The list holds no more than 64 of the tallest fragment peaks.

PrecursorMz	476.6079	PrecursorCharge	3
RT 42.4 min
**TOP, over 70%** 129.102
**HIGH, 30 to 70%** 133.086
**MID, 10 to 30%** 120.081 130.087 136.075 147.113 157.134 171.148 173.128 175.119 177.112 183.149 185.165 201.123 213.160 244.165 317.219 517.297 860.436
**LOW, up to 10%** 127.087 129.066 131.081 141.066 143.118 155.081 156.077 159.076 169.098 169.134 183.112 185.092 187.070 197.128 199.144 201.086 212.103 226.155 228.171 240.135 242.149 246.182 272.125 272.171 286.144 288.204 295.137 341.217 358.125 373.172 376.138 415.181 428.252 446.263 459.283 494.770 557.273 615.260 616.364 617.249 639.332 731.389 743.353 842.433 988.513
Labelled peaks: 147.113 y1 +K; 246.182 y2 +V; 317.219 y3 +A; 446.263 y4 +E; 517.297 y5 +A; 616.364 y6 +V; 731.389 y7 +D; 860.436 y8 +E; 988.513 y9 +K; 494.770 y9++; 129.066 b2 +GA; 242.149 b3 +I; 341.217 b4 +V; 129.102 y1-H2O; 130.087 y1-NH3; 228.171 y2-H2O; 428.252 y4-H2O; 842.433 y8-H2O; 272.125 internal AEA; 373.172 internal KED; 415.181 internal EDVA
Peptide call: GAIVVKEDVAEAVK
Estimated probability: 0.99
PTMs: none; Theoretical neutral mass: 1426.8031 Da; Error: -0.9 ppm; Explained intensity: 39%; Backbone bonds with an ion: 12 of 13; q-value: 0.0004; Neutral mass: 1426.802 Da; Order not shown by the fragments: G1-A2

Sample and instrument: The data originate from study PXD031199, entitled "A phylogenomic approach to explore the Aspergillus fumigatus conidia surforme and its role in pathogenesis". Trypsin shaving of the conidial surface of four Aspergillus species (A. fumigatus, A. fischeri, A. oerlinghausenensis, A. lentulus) in resting and swollen (4 h germinated) conidia. The aim is to find surface proteins unique to A. fumigatus. Three biological replicates per species. Recorded for this sample: material: conidial surface peptides (trypsin shaving); medium: potato dextrose agar. Protease used: trypsin. Note that the instrument was Q Exactive HF.